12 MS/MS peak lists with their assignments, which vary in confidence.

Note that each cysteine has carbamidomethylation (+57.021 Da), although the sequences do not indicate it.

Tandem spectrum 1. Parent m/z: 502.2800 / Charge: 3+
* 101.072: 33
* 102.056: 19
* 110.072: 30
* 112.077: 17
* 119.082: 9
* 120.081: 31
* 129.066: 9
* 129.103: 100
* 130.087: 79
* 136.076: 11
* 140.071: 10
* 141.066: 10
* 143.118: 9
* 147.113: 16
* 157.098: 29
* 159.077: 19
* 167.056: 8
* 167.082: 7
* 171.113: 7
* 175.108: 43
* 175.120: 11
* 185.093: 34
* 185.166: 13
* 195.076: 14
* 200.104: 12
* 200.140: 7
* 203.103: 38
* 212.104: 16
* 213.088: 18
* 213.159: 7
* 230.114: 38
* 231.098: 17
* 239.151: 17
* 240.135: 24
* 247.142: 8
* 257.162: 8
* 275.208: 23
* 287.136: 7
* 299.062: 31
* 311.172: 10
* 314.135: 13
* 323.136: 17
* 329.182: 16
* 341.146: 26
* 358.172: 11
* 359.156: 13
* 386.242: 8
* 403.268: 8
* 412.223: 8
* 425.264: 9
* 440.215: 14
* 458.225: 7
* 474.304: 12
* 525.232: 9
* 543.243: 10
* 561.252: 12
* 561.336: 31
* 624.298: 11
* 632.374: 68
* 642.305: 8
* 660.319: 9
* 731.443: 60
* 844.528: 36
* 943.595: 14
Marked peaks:
129.103: y1-H2O
130.087: y1-NH3
632.374: y6
731.443: y7
175.108: a2
230.114: int TQ
203.103: b2
844.528: y8
185.093: b2-H2O
101.072: Q immonium
561.336: y5
341.146: int ETQ-H2O
275.208: y2
102.056: E immonium
159.077: int AS
213.088: int TE-H2O
231.098: int TE
329.182: int TQV
147.113: y1
212.104: int TQ-H2O
943.595: y9
314.135: b3-H2O
185.166: int VL-CO
359.156: int ETQ
561.252: b5
474.304: y4
200.104: int AQ
358.172: int ASAQ
311.172: int TQV-H2O
141.066: int AS-H2O
543.243: b5-H2O
660.319: b6
143.118: int VA-CO
386.242: y3-NH3
642.305: b6-H2O
257.162: int QK
403.268: y3
458.225: int ETQV
171.113: int VA
213.159: int VL
287.136: int SAQ
Putative IDs:
#1 TTETQVLVASAQKK with an M+1 precursor (fairly confident, 90%)

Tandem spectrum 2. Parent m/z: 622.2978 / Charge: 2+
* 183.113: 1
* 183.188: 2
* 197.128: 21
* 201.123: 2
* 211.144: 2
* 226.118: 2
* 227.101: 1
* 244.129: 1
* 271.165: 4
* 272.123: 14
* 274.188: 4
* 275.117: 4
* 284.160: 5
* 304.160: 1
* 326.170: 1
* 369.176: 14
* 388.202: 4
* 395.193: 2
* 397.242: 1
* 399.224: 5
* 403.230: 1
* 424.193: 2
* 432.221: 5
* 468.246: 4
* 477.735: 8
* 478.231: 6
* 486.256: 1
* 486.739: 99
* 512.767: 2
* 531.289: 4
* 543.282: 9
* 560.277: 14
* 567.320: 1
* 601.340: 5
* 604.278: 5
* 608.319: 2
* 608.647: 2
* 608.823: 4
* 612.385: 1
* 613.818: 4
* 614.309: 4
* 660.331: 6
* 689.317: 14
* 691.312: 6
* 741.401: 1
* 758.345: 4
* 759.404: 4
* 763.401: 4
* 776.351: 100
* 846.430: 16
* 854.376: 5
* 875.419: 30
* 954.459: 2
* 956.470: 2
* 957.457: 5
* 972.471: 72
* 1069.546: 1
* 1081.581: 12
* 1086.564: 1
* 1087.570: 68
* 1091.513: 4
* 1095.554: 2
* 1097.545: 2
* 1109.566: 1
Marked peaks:
776.351: y6
486.739: y8++
972.471: y8
875.419: y7
197.128: int PV
369.176: b3
689.317: y5
272.123: b2
560.277: y4
543.282: y9++
477.735: y8-H2O++
478.231: y8-NH3++
284.160: int PVS
432.221: y3
468.246: b4
758.345: y6-H2O
954.459: y8-H2O
211.144: int LP
304.160: y2
397.242: int LPVS
244.129: a2
Putative IDs:
#1 (+43.01)-DLPVSEQQER (confident, 99%)
Error: -2.4 ppm

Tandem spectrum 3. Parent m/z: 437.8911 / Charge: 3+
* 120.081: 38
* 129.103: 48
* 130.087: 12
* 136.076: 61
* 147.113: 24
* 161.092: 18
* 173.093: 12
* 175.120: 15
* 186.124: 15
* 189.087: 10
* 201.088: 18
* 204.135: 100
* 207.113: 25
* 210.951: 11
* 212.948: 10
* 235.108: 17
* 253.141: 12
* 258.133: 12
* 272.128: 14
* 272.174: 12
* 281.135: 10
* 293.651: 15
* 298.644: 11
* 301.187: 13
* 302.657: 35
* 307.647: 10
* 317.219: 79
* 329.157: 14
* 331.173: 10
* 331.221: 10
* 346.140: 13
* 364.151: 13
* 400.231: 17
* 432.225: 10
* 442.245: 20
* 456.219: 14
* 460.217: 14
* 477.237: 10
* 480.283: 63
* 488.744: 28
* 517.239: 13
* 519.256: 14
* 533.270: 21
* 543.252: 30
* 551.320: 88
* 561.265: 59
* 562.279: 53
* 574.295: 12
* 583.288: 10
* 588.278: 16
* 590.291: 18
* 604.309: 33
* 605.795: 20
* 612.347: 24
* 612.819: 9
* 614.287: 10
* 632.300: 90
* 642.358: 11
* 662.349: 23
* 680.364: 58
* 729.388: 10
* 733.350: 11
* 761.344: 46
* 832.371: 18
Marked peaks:
204.135: y2
632.300: b5
551.320: y5
317.219: y3
480.283: y4
136.076: Y immonium
561.265: b4
680.364: y6
129.103: y1-H2O
761.344: b6
543.252: b4-H2O
488.744: y9-NH3++
207.113: int AY-CO
147.113: y1
662.349: y6-H2O
832.371: b7
201.088: int AE
235.108: int AY
186.124: y2-H2O
272.128: b4-H2O++
364.151: int EAY
346.140: int EAY-H2O
130.087: y1-NH3
173.093: int AE-CO
614.287: b5-H2O
307.647: b5-H2O++
477.237: int EAYL
281.135: b4++
432.225: precursor-NH3+++
583.288: b10++
Putative IDs:
#1 (+43.01)-M(+15.99)KEIAEAYLGK (confident, 99%)
Error: -2.0 ppm

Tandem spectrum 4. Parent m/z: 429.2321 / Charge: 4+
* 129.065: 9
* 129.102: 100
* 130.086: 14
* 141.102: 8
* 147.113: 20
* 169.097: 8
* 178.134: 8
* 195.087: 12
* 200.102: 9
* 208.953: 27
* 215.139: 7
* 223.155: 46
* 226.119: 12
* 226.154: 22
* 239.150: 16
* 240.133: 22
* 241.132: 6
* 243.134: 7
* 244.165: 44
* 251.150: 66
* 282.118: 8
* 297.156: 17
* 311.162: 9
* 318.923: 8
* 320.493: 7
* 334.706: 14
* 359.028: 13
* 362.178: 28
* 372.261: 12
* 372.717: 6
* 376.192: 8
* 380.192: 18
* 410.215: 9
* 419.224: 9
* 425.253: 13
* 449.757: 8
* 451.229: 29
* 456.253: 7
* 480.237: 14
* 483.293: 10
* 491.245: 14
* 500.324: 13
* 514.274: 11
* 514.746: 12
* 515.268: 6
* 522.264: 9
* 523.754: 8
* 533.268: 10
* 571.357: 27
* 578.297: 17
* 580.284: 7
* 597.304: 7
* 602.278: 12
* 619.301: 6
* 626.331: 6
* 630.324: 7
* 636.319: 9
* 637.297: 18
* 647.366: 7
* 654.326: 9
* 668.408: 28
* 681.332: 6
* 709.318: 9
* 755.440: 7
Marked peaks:
129.102: y1-H2O
251.150: b2
223.155: a2
244.165: y2
451.229: b4
668.408: y6
362.178: b3-H2O
571.357: y5
226.154: y2-H2O
147.113: y1
380.192: b3
637.297: b6
297.156: int PAQ
334.706: y6++
480.237: b9++
130.086: y1-NH3
425.253: int PAQK
372.261: y3
195.087: int GH
226.119: b4++
514.746: b10-H2O++
483.293: y4-NH3
522.264: b5
410.215: int KGHS
200.102: int AQ
141.102: int PA-CO
169.097: int PA
523.754: b10++
282.118: int GHS
320.493: b9+++
215.139: int LE-CO
243.134: int LE
755.440: y7
Putative IDs:
#1 HLEAADKGHSPAQKPK (confident, 99%)
Error: +2.0 ppm

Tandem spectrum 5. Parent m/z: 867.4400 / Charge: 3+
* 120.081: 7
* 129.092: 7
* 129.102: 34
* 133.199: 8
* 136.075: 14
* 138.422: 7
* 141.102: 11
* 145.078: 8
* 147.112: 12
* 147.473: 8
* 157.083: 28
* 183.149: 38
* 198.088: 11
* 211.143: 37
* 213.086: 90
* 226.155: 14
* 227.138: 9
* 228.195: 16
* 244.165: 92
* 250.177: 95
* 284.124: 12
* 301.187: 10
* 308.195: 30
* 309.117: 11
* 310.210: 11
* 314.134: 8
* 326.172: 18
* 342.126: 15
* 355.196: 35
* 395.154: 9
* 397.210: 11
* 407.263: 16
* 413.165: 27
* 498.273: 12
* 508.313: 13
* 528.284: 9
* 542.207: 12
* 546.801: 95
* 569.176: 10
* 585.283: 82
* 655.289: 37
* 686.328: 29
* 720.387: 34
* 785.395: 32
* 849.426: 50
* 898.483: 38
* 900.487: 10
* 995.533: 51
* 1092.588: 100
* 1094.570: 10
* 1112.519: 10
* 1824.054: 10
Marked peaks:
1092.588: y10
546.801: y10++
244.165: y2
213.086: int PD
585.283: y5
995.533: y9
898.483: y8
183.149: int LP-CO
211.143: int LP
655.289: int PGEEEL
355.196: y3-H2O
129.102: y1-H2O
785.395: y7
308.195: int PPL
686.328: y6
413.165: int Q(+0.98)PGE
326.172: int LPD
407.263: int PPLV
342.126: int PDE
226.155: y2-H2O
508.313: int PPLVT
147.112: y1
284.124: int Q(+0.98)PG
498.273: y9++
542.207: int PGEEE
198.088: b3-H2O
310.210: int PLV
1112.519: b11
227.138: y2-NH3
314.134: int TPD
Putative IDs:
#1 GTGLQ(+0.98)PGEEELPDIAPPLVTPDEPK (tentative, 50%)
#2 GTGLQPGEEELPDIAPPLVTPDEPK with an M+1 precursor (doubtful, 35%)
Either deamidation, or the instrument picked a heavier isotope.

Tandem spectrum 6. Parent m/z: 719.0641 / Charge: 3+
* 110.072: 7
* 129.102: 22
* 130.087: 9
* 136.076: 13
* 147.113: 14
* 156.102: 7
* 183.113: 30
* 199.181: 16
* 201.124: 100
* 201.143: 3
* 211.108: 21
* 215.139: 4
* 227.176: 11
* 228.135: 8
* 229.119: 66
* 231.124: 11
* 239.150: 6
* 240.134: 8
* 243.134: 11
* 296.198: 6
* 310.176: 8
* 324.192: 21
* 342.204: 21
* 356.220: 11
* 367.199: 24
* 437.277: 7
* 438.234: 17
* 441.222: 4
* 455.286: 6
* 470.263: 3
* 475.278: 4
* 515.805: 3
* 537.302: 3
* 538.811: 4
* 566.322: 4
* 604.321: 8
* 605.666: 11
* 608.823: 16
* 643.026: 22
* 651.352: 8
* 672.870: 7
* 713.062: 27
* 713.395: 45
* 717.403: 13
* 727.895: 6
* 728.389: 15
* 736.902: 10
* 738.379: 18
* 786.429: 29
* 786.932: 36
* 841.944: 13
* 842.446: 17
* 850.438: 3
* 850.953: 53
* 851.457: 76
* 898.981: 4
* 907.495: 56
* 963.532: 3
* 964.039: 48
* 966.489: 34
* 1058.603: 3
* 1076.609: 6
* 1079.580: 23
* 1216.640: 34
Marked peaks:
201.124: a2
851.457: y8
229.119: b2
907.495: y16++
850.953: y15++
964.039: y17++
713.395: precursor-NH3+++
786.932: y14++ iso1
1216.640: y11
966.489: y9
786.429: y14++
713.062: precursor-H2O+++
367.199: y3
1079.580: y10
129.102: y1-H2O
643.026: y17+++
342.204: b3
324.192: b3-H2O
211.108: b2-H2O
738.379: y7
438.234: y4
842.446: y15-NH3++
199.181: int LL-CO
608.823: y11++
728.389: y13-NH3++
147.113: y1
136.076: Y immonium
841.944: y15-H2O++
356.220: int LLE
227.176: int LL
243.134: int LE
736.902: y13++
130.087: y1-NH3
228.135: int VQ
310.176: y2
651.352: y6
110.072: H immonium
437.277: b4-H2O
672.870: y12++
455.286: b4
727.895: y13-H2O++
1076.609: b9
215.139: int LE-CO
566.322: b5-H2O
898.981: y16-NH3++
538.811: b9++
537.302: y5
470.263: int LEVQ
1058.603: b9-H2O
Putative IDs:
#1 EVLLEVQKHLDLSNVAGYK (confident, 99%)
Error: +0.9 ppm

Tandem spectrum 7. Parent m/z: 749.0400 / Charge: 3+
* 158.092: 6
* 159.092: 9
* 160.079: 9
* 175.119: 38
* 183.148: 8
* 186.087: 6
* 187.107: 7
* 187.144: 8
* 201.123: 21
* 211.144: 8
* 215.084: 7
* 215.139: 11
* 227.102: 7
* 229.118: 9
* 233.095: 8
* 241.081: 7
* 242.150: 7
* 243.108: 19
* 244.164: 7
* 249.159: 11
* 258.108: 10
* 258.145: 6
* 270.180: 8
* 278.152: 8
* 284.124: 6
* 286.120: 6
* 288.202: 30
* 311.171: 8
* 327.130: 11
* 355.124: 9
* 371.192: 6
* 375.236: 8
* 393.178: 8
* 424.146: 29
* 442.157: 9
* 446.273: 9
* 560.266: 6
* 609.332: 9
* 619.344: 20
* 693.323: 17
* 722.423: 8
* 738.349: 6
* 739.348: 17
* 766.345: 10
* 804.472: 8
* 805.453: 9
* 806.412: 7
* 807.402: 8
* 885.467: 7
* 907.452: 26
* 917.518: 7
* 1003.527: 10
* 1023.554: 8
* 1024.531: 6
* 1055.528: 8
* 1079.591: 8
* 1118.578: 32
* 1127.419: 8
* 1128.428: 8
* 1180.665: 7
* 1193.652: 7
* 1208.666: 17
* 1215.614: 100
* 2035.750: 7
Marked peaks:
1215.614: y11
175.119: y1
288.202: y2
243.108: int ANG
1003.527: y9
609.332: y5
446.273: y4
233.095: b2
722.423: y6
375.236: y3
215.084: b2-H2O
158.092: y1-NH3
371.192: int QEL
286.120: b3-H2O
Putative IDs:
#1 MTAQELANGIPDSGHLYASIR with an M+1 precursor (tentative, 50%)
#2 MTAQELAN(+0.98)GIPDSGHLYASIR (tentative, 40%)

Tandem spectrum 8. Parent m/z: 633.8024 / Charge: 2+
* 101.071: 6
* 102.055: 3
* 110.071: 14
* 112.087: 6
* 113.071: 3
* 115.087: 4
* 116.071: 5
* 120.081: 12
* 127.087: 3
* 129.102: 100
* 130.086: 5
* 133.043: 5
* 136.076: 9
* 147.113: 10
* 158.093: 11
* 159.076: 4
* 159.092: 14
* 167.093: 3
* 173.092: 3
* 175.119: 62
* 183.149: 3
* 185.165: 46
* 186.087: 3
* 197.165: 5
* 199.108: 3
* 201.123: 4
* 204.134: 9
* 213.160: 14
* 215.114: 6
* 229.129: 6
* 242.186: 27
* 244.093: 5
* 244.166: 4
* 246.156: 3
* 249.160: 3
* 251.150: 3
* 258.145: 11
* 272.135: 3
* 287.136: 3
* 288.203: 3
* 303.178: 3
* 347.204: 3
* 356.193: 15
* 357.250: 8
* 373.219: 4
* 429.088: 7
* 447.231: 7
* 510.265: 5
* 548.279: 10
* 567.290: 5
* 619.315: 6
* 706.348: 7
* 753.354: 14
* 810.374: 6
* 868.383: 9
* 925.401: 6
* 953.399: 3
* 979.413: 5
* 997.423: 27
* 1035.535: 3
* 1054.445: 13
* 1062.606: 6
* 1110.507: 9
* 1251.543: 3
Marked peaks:
129.102: a1
175.119: y1
997.423: y8
242.186: a2
753.354: y6
158.093: y1-NH3
868.383: y7
1110.507: y9
136.076: Y immonium
112.087: R-NH3 immonium
229.129: y2-NH3
510.265: y4
979.413: y8-H2O
244.093: int NE
173.092: int TA
347.204: y3
102.055: E immonium
246.156: y2
Putative IDs:
#1 (+43.01)-LIEDNEYTAR (confident, 99%)
Error: +1.1 ppm

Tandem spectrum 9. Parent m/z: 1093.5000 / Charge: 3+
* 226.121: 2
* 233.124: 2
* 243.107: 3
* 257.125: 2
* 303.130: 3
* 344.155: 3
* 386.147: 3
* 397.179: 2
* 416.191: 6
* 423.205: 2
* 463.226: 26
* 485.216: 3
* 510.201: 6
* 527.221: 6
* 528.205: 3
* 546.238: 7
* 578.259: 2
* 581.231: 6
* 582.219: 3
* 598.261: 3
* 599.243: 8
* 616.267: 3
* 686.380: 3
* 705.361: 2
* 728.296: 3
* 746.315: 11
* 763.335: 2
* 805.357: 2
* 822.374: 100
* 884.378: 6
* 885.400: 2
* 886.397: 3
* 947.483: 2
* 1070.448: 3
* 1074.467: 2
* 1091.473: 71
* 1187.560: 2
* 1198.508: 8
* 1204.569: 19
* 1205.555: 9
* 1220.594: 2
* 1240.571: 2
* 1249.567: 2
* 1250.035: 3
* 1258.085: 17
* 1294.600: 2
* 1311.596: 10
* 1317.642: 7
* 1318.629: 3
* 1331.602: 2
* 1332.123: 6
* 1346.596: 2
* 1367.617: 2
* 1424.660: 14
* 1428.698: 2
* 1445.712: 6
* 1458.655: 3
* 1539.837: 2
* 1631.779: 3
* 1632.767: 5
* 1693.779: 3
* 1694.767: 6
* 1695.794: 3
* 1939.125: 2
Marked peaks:
822.374: y7
1091.473: y10
463.226: y4
1204.569: y11
1258.085: y21++
746.315: b8-NH3
599.243: b7-NH3
546.238: y10++
1317.642: y12
1445.712: y13
527.221: b6-H2O
386.147: int PQC
528.205: b6-NH3
616.267: b7
243.107: int GGQ
344.155: int TGGQ
303.130: b3
598.261: b7-H2O
1631.779: y14
485.216: int PQCV
1331.602: y22++
1249.567: y21-NH3++
805.357: y7-NH3
763.335: b8
578.259: y5
257.125: int GQA
226.121: int PQ
Putative IDs:
#1 SNTGGQAFPQCVFDHWQILPGDPFDNSSR with an M+1 precursor (fairly confident, 90%)

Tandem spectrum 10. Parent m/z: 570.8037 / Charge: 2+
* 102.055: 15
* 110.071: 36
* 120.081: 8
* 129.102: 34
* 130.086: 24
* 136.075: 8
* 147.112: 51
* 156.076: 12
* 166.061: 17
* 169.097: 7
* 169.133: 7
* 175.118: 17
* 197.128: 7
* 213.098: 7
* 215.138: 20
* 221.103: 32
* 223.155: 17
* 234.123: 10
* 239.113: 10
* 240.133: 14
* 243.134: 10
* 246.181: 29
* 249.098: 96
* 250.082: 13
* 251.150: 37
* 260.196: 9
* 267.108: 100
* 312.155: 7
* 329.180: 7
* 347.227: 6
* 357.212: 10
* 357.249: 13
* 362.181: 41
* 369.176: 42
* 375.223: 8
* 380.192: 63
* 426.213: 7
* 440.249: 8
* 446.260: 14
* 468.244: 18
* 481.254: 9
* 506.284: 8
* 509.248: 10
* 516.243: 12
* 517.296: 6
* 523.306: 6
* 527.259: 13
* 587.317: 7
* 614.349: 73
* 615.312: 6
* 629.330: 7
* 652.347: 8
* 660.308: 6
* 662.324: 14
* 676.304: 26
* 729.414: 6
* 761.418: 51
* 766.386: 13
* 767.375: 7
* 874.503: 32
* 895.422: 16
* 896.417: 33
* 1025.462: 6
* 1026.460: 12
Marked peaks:
267.108: b2
249.098: b2-H2O
614.349: y6
380.192: b3
761.418: y7
147.112: y1
369.176: int PAAQ(+0.98)
362.181: b3-H2O
251.150: int HL
110.071: H immonium
129.102: y1-H2O
874.503: y8
246.181: y2
130.086: y1-NH3
468.244: int PAAQ(+0.98)V
223.155: int HL-CO
895.422: b8
102.055: a1
446.260: y4
240.133: int PAA
527.259: b4
766.386: b7
357.212: y3-H2O
239.113: a2
509.248: b4-H2O
375.223: y3
120.081: F immonium
506.284: y9++
169.097: int PA
517.296: y5
Putative IDs:
#1 EHLFPAAQ(+0.98)VK (confident, 99%)
Error: -4.1 ppm

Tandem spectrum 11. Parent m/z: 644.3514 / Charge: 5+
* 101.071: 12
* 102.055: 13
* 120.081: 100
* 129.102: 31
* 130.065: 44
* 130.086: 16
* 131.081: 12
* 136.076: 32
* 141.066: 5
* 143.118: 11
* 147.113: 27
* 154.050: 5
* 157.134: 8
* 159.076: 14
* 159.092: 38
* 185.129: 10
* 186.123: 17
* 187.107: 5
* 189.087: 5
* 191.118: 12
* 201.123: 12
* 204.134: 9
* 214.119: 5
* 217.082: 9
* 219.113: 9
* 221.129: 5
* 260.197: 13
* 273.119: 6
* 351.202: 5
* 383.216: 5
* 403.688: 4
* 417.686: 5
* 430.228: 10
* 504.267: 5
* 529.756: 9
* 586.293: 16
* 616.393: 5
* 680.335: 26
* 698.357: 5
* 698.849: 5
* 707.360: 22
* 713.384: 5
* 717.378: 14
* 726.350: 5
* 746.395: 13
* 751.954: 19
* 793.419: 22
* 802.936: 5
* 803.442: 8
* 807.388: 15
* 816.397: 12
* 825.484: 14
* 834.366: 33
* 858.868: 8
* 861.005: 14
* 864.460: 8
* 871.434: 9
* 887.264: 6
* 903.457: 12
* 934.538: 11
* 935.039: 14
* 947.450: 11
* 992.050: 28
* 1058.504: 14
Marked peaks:
120.081: F immonium
136.076: Y immonium
129.102: y1-H2O
992.050: y17++
147.113: y1
680.335: b7
793.419: b8
751.954: y13++
130.086: y1-NH3
935.039: y16++ iso1
825.484: y14++
159.076: b2
861.005: y15++
101.071: Q immonium
131.081: a2
934.538: y16++
430.228: y4
864.460: b9
273.119: int SAN
141.066: b2-H2O
Putative IDs:
#1 GTHVDLGLASANVDFAFSLYKQLVLKAPDK (fairly confident, 90%)
Error: +0.7 ppm

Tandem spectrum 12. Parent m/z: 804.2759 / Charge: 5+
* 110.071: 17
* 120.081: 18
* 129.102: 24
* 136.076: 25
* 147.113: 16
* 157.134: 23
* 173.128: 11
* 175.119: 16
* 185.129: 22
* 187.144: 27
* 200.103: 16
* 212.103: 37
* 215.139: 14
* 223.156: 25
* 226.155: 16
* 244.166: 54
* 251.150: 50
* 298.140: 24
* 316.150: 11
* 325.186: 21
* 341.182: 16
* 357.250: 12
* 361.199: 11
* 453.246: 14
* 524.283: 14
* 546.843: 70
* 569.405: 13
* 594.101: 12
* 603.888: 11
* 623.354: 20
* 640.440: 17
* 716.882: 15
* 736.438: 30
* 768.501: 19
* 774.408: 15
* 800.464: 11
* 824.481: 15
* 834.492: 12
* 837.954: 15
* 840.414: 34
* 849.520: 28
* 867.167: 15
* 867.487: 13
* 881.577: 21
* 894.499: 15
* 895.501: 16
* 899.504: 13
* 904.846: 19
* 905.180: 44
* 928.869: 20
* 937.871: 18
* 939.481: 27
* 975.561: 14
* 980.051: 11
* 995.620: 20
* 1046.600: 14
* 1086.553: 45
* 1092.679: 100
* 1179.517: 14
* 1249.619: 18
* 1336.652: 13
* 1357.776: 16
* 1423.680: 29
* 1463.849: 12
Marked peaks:
1092.679: y10
546.843: y10++
244.166: y2
251.150: b2
905.180: b25+++ iso1
223.156: a2
129.102: y1-H2O
881.577: y8
325.186: int LPN
995.620: y9
623.354: int PNIQAV
768.501: y7
904.846: b25+++
937.871: b26+++
110.071: H immonium
640.440: y6
226.155: y2-H2O
147.113: y1
716.882: b12++
837.954: b14++
894.499: b15++
453.246: int PNIQ
524.283: int PNIQA
975.561: b27+++
569.405: y5
357.250: y3
800.464: b21+++
361.199: b3-H2O
Putative IDs:
#1 HLQLAIRNDEELNKLLGKVTIAQGGVLPNIQAVLLPK with an M+1 precursor (fairly confident, 90%)

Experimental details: The sample is from Homo sapiens. Proteins were cut into peptides with trypsin. Fragmentation = HCD.